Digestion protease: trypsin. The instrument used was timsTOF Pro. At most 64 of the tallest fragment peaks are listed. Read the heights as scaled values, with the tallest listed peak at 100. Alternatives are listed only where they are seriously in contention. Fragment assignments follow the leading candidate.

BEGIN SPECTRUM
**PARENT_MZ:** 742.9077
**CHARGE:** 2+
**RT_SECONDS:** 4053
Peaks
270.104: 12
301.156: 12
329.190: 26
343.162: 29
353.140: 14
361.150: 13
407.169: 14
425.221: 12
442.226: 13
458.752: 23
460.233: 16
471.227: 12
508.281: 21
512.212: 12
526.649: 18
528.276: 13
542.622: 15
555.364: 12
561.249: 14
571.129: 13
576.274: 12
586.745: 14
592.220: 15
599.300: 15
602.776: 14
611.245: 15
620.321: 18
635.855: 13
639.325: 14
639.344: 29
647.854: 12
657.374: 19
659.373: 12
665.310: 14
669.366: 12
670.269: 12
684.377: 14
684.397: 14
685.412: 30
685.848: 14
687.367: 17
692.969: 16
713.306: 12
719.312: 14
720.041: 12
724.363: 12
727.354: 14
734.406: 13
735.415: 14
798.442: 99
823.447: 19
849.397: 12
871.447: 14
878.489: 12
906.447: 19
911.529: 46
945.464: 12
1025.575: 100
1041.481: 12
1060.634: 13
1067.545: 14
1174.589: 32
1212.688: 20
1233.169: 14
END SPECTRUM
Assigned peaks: y3 at 329.190 | y5 at 555.364 | y6 at 684.397 | y7 at 798.442 | y8 at 911.529 | y9 at 1025.575 | b5 at 460.233 | b7 at 687.367 | y12-H2O++ at 647.854 | b4-H2O at 343.162 | b5-H2O at 442.226 | b7-H2O at 669.366 | a7 at 659.373 | p-NH3++ at 734.406
Candidate: TATSVNINELLPGR
Certainty: highly likely, 90%
Other candidates: -
Modified residues: none | Formula: C63H109N19O22 | Mass error: +0.9 ppm | Intensity explained: 36% | Backbone bonds with an ion: 6 of 13 | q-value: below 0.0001 | Measured neutral mass: 1483.801 Da